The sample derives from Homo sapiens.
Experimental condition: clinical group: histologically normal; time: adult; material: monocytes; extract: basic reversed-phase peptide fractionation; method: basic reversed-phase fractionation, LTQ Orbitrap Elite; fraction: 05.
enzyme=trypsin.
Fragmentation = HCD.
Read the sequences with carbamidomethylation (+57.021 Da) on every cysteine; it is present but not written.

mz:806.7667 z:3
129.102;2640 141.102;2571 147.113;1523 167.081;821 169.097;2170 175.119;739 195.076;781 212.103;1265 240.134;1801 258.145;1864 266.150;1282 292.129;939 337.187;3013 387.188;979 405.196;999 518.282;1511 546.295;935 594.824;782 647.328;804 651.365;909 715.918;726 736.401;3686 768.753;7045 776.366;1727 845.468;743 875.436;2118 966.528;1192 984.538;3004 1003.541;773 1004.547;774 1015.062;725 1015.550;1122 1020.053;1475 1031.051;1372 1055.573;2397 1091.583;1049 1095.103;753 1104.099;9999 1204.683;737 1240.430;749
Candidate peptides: {"(+43.01)-APPAAPTRPSALELKVEELEEK": "firm"}
Elemental formula: C106H176N28O36 | Calculated mass: 2417.2802 Da | Precursor mass error: -0.8 ppm | Matched intensity: 80% | Cleavages seen: 12 of 21 | Protein's organism: Homo sapiens | Order not shown by the fragments: P6-L14
Peak identities: 129.10 [y1-18], 141.10 [int PA-28], 147.11 [y1], 169.10 [int PA], 212.10 [b2], 240.13 [int PAA], 258.15 [y2-18], 266.15 [int PPA], 337.19 [int PPAA], 387.19 [y3-18], 405.20 [y3], 518.28 [y4], 647.33 [y5], 736.40 [y20^3], 768.75 [y21^3], 776.37 [y6], 875.44 [y7], 984.54 [y17^2], 1003.54 [y8], 1004.55 [y8+i], 1020.05 [y18^2], 1055.57 [y19^2], 1095.10 [y20-18^2], 1104.10 [y20^2]